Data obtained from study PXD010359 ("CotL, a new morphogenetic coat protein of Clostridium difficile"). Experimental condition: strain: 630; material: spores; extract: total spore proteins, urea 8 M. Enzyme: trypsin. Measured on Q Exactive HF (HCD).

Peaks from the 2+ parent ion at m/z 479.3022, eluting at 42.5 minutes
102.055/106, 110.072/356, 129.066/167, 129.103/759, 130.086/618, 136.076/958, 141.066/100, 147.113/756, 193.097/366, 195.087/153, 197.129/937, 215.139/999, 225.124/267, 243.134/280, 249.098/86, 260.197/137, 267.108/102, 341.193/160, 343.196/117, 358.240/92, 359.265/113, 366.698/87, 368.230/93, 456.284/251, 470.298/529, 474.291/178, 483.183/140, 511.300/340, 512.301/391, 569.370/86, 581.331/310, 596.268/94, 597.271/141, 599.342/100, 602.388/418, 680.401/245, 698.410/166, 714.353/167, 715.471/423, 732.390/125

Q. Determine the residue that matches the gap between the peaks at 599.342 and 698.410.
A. The gap equals 99.068 and corresponds to valine (V), which has a residue mass of 99.068.

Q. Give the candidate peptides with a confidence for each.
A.
1) ELIKDVIK 0.99

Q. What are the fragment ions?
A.
147.113: y1
260.197: y2
359.265: y3
474.291: y4
602.388: y5
715.471: y6
358.240: y6 2+
243.134: b2
599.342: b5
698.410: b6
129.103: y1-H2O
130.086: y1-NH3
456.284: y4-H2O
225.124: b2-H2O
581.331: b5-H2O
680.401: b6-H2O
341.193: b6-NH3 2+
102.055: a1
215.139: a2
470.298: precursor-H2O 2+
343.196: int KDV

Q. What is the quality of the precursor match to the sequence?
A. Compared with the calculated m/z (479.3026), the error amounts to -0.8 ppm.

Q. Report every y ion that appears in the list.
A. y1, y2, y3, y4, y5 and y6.

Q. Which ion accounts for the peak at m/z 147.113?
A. What appears at m/z 147.113 is y1, namely the last residue (K), charge 1+.